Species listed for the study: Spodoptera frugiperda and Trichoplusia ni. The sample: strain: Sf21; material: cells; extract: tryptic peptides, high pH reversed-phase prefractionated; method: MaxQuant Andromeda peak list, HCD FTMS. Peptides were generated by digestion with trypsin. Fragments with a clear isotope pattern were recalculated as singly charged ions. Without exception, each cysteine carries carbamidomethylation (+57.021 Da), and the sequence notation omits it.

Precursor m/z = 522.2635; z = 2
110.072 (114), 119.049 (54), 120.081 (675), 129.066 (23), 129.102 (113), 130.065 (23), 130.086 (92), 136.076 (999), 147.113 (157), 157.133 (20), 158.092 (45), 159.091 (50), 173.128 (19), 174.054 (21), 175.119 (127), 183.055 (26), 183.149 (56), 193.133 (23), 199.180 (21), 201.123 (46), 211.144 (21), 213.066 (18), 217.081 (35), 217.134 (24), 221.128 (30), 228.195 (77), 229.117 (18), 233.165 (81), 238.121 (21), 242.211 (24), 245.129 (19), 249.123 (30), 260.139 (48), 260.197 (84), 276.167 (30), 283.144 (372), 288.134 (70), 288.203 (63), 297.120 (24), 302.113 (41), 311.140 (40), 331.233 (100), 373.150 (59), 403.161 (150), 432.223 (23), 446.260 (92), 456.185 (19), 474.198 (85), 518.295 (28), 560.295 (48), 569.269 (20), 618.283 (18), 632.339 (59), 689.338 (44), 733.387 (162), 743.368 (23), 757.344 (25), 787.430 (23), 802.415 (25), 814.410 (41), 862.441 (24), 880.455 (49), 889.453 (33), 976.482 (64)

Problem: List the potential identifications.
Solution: YFTWDALK, probability 0.99

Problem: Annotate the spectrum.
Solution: 120.08 = F immonium, 129.10 = y1-H2O, 130.09 = y1-NH3, 136.08 = Y immonium, 147.11 = y1, 159.09 = W immonium, 221.13 = int(FT-CO), 249.12 = int(FT), 260.14 = int(TW-CO), 260.20 = y2, 283.14 = a2, 288.13 = int(TW), 302.11 = int(WD), 311.14 = b2, 331.23 = y3, 373.15 = int(WDA), 403.16 = int(TWD), 432.22 = y7-NH3++, 446.26 = y4, 474.20 = int(TWDA), 632.34 = y5, 733.39 = y6, 862.44 = y7-H2O, 880.46 = y7

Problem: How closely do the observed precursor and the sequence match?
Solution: Against the calculated m/z of 522.2635, the error is +0.1 ppm.